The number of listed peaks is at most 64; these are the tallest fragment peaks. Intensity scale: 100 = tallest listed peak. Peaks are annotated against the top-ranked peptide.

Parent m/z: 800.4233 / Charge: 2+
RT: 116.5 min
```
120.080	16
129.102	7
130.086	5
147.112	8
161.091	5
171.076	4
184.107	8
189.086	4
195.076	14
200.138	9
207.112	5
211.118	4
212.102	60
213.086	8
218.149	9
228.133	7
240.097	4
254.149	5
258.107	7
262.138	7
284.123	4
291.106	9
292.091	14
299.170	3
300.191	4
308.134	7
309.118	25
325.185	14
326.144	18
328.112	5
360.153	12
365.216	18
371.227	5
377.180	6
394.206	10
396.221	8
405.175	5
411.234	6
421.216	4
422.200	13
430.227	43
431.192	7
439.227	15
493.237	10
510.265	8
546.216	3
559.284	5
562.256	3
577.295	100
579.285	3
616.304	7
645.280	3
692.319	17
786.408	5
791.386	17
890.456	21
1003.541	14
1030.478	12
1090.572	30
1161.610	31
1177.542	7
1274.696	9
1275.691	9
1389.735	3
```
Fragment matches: 147.112 [y1], 218.149 [y2], 365.216 [y3], 577.295 [y5], 692.319 [y6], 791.386 [y7], 890.456 [y8], 1003.541 [y9], 1090.572 [y10], 1161.610 [y11], 1274.696 [y12], 212.102 [b2], 326.144 [b3], 439.227 [b4], 510.265 [b5], 129.102 [y1-18], 130.086 [y1-17], 200.138 [y2-18], 559.284 [y5-18], 195.076 [b2-17], 308.134 [b3-18], 309.118 [b3-17], 421.216 [b4-18], 422.200 [b4-17], 493.237 [b5-17], 579.285 [b6-18], 184.107 [a2], 411.234 [a4], 213.086 [internal DP], 228.133 [internal NL], 299.170 [internal NLA], 300.191 [internal SLV], 325.185 [internal PNL], 328.112 [internal DPD], 360.153 [internal PDF], 371.227 [internal ASLV], 396.221 [internal PNLA], 431.192 [internal PDFA], 120.080 [imm(F)], 1275.691 [y12 isotope]
Candidate: NPNLASLVVDPDFAK
Match confidence: 0.99
Modifications: none
Mass error: +1.0 ppm
Backbone bonds with an ion: 12 of 14
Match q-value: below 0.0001
Observed mass: 1598.832 Da

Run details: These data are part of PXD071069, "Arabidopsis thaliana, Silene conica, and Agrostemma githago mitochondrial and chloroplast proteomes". Sample conditions: organism: Arabidopsis thaliana; strain: Col-0; material: purified chloroplasts from rosette leaves; time: about 9 weeks after sowing; medium: potting mix, short day (10 h light); extract: PreOmics iST lysis, S-trap tryptic digest. Protease used: trypsin. The mass spectrometer used was Q Exactive HF, with HCD as the fragmentation method.